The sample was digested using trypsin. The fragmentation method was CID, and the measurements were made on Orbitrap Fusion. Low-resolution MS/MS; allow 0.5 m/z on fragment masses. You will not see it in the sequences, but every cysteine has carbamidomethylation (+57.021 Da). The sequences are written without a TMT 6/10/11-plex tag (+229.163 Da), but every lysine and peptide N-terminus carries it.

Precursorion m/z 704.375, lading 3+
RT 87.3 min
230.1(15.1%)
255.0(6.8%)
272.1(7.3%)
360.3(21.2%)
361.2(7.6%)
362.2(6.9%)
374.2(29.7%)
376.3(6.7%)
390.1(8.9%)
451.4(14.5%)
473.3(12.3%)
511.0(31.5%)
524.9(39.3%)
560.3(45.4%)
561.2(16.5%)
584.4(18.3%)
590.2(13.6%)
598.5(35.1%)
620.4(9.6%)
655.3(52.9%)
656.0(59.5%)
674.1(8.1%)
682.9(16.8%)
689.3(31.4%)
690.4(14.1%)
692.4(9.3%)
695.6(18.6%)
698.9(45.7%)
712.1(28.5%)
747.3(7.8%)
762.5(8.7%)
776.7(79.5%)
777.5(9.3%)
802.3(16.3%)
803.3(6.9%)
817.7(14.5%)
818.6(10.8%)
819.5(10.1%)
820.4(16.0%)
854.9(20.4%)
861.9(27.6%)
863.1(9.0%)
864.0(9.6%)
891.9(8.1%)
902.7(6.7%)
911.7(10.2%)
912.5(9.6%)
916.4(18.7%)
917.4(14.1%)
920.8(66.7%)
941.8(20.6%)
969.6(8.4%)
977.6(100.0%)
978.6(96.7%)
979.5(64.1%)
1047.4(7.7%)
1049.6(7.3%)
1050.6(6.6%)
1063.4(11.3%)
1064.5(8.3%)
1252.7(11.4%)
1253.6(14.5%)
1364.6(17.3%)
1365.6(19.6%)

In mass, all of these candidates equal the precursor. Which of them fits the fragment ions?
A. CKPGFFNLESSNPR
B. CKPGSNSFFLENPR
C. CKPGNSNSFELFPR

A (CKPGFFNLESSNPR). Ion types: b and y; matched: 22 for A, 10 for B and 9 for C.

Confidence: 99%
Marked peaks:
272.1,y2
473.3,y4
560.3,y5
689.3,y6
802.3,y7
916.4,y8
1063.4,y9
1364.6,y12
682.9,y12^2
861.9,y13^2
390.1,b1
747.3,b2
374.2,b2^2
451.4,b4^2
524.9,b5^2
598.5,b6^2
655.3,b7^2
712.1,b8^2
776.7,b9^2
820.4,b10^2
920.8,b12^2
255.0,y2-17
911.7,b12-18^2
561.2,y5+i
690.4,y6+i
803.3,y7+i
917.4,y8+i
1064.5,y9+i